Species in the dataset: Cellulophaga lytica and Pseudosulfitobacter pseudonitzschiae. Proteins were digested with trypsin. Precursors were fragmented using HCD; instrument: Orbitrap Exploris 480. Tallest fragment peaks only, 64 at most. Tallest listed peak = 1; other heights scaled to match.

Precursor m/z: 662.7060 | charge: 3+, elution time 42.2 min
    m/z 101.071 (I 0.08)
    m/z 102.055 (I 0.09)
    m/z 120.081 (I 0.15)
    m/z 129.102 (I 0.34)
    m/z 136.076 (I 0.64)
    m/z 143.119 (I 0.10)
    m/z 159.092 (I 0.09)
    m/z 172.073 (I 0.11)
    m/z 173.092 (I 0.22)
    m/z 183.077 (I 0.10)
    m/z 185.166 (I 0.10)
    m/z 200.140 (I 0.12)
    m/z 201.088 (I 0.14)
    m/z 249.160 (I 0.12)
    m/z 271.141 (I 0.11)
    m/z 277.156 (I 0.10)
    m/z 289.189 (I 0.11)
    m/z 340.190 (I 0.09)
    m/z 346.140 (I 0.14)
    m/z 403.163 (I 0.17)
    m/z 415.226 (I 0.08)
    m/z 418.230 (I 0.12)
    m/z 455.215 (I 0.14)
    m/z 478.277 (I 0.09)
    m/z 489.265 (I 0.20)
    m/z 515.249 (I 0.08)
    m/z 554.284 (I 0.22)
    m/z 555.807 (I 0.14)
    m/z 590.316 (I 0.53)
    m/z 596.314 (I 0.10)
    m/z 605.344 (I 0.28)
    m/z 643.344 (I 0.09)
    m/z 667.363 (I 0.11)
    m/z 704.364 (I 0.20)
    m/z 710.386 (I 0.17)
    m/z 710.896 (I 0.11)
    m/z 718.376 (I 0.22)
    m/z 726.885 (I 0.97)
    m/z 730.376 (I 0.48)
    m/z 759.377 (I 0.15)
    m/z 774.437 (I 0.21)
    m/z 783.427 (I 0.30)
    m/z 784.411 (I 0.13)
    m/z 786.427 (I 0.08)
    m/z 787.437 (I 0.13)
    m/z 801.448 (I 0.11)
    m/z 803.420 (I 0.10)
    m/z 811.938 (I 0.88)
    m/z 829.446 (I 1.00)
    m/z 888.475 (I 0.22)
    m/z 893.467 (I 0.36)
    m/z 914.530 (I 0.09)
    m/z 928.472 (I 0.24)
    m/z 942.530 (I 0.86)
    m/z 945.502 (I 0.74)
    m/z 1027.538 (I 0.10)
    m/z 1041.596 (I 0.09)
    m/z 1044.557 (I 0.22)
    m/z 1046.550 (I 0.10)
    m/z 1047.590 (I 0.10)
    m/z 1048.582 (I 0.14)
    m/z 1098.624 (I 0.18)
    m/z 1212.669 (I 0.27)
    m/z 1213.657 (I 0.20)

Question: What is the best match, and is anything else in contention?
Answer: KFPELDVIVGNIATAEAAK (0.99)

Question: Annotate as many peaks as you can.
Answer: 289.189: y(3) | 418.230: y(4) | 489.265: y(5) | 590.316: y(6) | 774.437: y(8) | 888.475: y(9) | 945.502: y(10) | 1044.557: y(11) | 730.376: b(6) | 829.446: b(7) | 415.226: b(7)^2 | 942.530: b(8) | 1041.596: b(9) | 1098.624: b(10) | 1212.669: b(11) | 129.102: y(1)-18 | 200.140: y(2)-18 | 643.344: y(7)-18 | 928.472: y(10)-17 | 1027.538: y(11)-17 | 801.448: a(7) | 914.530: a(8) | 172.073: internal GN | 173.092: internal AT | 183.077: internal AE-18 | 201.088: internal AE | 271.141: internal VGN | 455.215: internal PELD | 554.284: internal PELDV | 667.363: internal PELDVI | 102.055: E immonium | 120.081: F immonium

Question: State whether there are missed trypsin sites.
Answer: Yes; the enzyme missed 1, after K1.

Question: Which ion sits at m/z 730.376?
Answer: The ion observed at m/z 730.376 is b(6). It represents the first 6 residues (KFPELD), charge 1+.

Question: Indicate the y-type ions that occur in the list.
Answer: y3, y4, y5, y6, y8, y9, y10 and y11.